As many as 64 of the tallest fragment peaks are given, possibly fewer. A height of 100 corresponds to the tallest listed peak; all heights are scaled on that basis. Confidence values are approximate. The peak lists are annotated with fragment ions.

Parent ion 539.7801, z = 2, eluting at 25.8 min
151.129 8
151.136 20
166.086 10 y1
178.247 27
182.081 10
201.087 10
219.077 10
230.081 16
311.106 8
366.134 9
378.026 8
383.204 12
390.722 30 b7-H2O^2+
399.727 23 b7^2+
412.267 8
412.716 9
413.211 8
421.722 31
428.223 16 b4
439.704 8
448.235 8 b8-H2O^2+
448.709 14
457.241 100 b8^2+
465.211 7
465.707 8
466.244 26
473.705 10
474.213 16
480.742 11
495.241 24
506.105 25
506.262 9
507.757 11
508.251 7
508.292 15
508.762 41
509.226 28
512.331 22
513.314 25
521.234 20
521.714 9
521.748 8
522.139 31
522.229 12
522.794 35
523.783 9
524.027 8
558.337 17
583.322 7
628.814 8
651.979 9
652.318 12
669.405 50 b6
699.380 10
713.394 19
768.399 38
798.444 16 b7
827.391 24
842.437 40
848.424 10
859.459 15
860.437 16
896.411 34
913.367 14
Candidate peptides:
- REAALKEDF	98%
Modified residues: none
Formula: C47H75N13O16
Share of listed intensity explained: 22%
Bond coverage: 4 of 8
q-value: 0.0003
Species: Homo sapiens
Observed mass: 1077.546 Da
Order not fixed by the main ion series: R1-A4, L5-K6

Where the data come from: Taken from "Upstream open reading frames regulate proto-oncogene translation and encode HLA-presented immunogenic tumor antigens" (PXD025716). Source organism: Homo sapiens. Sample details: material: CD34-enriched hematopoietic progenitor cells from mobilized blood; clinical group: benign (no hematological malignancy); extract: HLA class I peptides (W6/32 immunoaffinity); method: nano-LC-MS/MS, Orbitrap Fusion Lumos, CID, positive. Measurement was carried out with no protease digestion. For these spectra the fragmentation method was CID.